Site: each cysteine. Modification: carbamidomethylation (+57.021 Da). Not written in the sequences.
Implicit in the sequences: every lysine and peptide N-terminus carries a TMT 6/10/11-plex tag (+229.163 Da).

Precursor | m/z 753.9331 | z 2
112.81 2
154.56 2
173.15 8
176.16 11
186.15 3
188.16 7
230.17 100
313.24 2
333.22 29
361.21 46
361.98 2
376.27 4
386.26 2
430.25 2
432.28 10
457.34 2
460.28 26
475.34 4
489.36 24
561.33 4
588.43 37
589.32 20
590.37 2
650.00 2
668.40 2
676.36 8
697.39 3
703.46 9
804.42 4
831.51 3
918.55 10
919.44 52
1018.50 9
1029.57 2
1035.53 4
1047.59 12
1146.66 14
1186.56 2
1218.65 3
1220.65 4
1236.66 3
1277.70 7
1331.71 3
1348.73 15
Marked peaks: 489.36 [y(2)]; 588.43 [y(3)]; 703.46 [y(4)]; 831.51 [y(5)]; 918.55 [y(6)]; 1047.59 [y(7)]; 1146.66 [y(8)]; 361.21 [b(1)]; 460.28 [b(2)]; 589.32 [b(3)]; 676.36 [b(4)]; 804.42 [b(5)]; 919.44 [b(6)]; 1018.50 [b(7)]; 1029.57 [y(7)-H2O]; 333.22 [a(1)]; 432.28 [a(2)]; 561.33 [a(3)]; 457.34 [int(VK)]; 230.17 [cleaved tag]
Peptide matches:
1. MVESQDVKI (near certain)
Modifications: only the fixed ones
Error: -0.8 ppm
Bond coverage: 7 of 8
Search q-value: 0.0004
Taxon: Homo sapiens
Measured neutral mass: 1505.852 Da

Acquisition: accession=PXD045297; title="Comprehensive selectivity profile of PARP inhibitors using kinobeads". The sample was obtained from Homo sapiens. Protein digestion was performed with trypsin.